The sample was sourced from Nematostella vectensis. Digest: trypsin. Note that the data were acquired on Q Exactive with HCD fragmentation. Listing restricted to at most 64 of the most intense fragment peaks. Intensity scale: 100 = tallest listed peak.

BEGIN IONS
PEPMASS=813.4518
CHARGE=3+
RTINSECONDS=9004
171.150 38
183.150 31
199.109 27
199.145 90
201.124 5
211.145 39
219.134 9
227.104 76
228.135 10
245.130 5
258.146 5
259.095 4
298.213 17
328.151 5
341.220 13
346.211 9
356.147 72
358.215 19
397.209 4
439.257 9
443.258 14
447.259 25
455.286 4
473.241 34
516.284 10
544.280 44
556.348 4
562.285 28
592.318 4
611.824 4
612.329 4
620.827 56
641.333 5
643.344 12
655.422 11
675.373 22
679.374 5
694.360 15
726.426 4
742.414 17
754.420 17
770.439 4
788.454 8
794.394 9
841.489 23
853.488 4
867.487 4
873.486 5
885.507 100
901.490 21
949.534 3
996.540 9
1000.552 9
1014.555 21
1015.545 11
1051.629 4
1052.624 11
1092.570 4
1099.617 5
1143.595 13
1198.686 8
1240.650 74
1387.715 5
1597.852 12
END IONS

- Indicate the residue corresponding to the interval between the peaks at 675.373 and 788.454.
  Spacing 113.081 -> leucine or isoleucine (L/I), residue mass 113.084.

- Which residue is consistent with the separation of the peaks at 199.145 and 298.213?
  Observed difference: 99.068. Matching residue: valine (V). Residue mass: 99.068.

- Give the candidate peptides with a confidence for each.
  VVVPIFDAPLFPEEPLLDTAQK, 0.99

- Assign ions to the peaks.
  - y8, 885.507
- b2, 199.145
- internal PE, 227.104
- y11, 1240.650
- internal PEE, 356.147
- y11++, 620.827
- y5-H2O, 544.280
- internal PI, 211.145
- a2, 171.150
- internal PIFD, 473.241
- internal PI-CO, 183.150
- y5, 562.285
- internal PE-CO, 199.109
- y4, 447.259
- b8, 841.489
- y6, 675.373
- y9, 1014.555
- internal PIF, 358.215
- b3, 298.213
- y12++, 694.360
- y8++, 443.258
- y10, 1143.595
- y14, 1597.852
- b6, 655.422
- y3, 346.211
- internal PLLD, 439.257
- y9-H2O, 996.540
- y7, 788.454
- b11, 1198.686
- internal PIFDAP, 641.333
- y12, 1387.715
- y2-NH3, 258.146
- internal PEEPLL, 679.374
- internal FP, 245.130
- internal DAPL, 397.209
- y11-H2O++ 13C, 612.329
- y11-H2O++, 611.824
- b10, 1051.629
- internal EE, 259.095

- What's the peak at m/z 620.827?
  Peak at m/z 620.827, assigned y11++: the last 11 residues (PEEPLLDTAQK), charge 2+.